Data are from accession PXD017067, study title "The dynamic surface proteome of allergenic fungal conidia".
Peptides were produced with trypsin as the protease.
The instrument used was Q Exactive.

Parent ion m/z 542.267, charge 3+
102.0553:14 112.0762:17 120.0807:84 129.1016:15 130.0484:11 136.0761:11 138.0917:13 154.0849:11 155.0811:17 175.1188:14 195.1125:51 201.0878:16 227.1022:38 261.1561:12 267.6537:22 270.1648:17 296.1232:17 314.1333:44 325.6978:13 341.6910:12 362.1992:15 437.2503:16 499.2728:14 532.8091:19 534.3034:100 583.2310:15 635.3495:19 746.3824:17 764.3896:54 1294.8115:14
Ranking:
- EASPESFLETPVYR (probable, 90%)
Formula: C73H109N17O25 | Theoretical neutral mass: 1623.7781 Da | Backbone bonds with an ion: 6 of 13 | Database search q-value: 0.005 | Source protein: Laccase abr2 (abr2, E9RBR0) | Protein positions: 513-526 | Measured neutral mass: 1623.779 Da
Peaks accounted for:
  102.0553 a1
  120.0807 F immonium
  136.0761 Y immonium
  175.1188 y1
  201.0878 b2
  227.1022 internal PE
  267.6537 y4++
  296.1232 internal SPE-H2O
  314.1333 internal SPE
  437.2503 y3
  534.3034 y4
  583.2310 b6-H2O
  635.3495 y5
  746.3824 y6-H2O
  764.3896 y6